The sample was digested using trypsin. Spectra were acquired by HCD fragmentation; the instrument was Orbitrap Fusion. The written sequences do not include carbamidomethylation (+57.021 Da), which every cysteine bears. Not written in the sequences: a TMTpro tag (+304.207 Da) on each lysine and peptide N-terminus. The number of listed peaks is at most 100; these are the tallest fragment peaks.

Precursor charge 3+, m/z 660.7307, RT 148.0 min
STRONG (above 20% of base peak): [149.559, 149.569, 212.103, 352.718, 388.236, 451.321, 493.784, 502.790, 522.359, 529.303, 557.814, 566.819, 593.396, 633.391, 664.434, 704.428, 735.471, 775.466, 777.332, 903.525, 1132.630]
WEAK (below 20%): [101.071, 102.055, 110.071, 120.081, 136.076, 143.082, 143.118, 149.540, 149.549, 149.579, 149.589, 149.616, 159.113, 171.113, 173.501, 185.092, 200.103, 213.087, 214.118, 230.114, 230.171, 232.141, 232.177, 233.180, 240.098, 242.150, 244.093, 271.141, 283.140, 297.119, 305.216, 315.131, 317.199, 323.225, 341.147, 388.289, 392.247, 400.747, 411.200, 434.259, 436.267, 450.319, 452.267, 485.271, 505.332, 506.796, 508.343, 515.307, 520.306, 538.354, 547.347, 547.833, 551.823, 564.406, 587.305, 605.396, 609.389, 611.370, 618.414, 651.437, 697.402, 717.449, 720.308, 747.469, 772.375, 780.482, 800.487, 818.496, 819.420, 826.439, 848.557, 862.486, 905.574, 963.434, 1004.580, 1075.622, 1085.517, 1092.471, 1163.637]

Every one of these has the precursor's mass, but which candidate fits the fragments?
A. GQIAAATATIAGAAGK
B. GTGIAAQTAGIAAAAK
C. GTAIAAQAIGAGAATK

B. Per candidate, the matched b and y ions number 2 for A, 14 for B and 1 for C.

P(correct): 0.99
Peak labels:
101.071  imm Q
143.082  int AA
143.118  int GI-CO
171.113  int GI
200.103  int AQ
212.103  int QT-H2O
214.118  int AAA
230.114  int QT
242.150  int GIA
271.141  int AAQ
305.216  cleaved tag
451.321  y1
505.332  y2-NH3
520.306  b3
522.359  y2
593.396  y3
605.396  a4
633.391  b4
664.434  y4
704.428  b5
735.471  y5
747.469  a6
775.466  b6
848.557  y6
903.525  b7
905.574  y7
1004.580  b8
1132.630  b10